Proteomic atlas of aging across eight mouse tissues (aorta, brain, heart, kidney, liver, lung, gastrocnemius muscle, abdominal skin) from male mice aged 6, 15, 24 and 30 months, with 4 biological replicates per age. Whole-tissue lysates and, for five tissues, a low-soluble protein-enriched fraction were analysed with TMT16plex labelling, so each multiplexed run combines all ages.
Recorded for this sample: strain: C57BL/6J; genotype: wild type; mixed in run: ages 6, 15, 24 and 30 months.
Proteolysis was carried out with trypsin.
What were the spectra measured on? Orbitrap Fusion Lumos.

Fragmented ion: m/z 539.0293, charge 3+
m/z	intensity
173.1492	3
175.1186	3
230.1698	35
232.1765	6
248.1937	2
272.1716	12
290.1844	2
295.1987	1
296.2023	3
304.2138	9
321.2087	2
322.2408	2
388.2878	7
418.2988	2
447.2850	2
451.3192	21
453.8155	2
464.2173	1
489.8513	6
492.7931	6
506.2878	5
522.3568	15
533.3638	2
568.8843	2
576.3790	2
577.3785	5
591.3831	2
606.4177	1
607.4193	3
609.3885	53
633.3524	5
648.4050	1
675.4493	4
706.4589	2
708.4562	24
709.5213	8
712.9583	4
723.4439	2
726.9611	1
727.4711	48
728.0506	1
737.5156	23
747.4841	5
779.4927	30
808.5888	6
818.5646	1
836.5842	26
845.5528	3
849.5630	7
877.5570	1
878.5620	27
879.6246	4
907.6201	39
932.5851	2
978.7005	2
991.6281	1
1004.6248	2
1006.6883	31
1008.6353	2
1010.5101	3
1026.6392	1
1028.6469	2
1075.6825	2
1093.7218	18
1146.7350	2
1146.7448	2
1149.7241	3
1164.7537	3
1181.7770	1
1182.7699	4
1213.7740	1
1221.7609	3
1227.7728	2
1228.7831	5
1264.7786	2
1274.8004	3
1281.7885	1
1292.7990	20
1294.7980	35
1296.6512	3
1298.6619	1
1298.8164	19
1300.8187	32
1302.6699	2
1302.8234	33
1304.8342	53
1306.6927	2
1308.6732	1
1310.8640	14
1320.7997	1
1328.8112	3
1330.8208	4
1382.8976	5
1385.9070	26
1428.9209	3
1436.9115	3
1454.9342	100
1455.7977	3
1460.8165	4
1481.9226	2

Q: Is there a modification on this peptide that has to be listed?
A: Modified: yes (a TMTpro tag on the N-terminus, a TMTpro tag on K1 and a TMTpro tag on K7).

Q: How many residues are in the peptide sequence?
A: Peptide length = 7 residues.

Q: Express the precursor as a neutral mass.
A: 1614.066 Da, where the mass equals 3 times (m/z − 1.00728).

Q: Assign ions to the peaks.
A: 451.3192 [y1] | 522.3568 [y2] | 591.3831 [y3-H2O] | 609.3885 [y3] | 708.4562 [y4] | 709.5213 [a1] | 737.5156 [b1] | 779.4927 [y5] | 808.5888 [a2] | 836.5842 [b2] | 878.5620 [y6] | 879.6246 [a3] | 907.6201 [b3] | 978.7005 [a4] | 1006.6883 [b4] | 1093.7218 [b5] | 1146.7448 [b6-H2O] | 1164.7537 [b6]

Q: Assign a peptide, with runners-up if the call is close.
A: (+304.21)-K(+304.21)VAVSAK(+304.21)
Conf.: 99%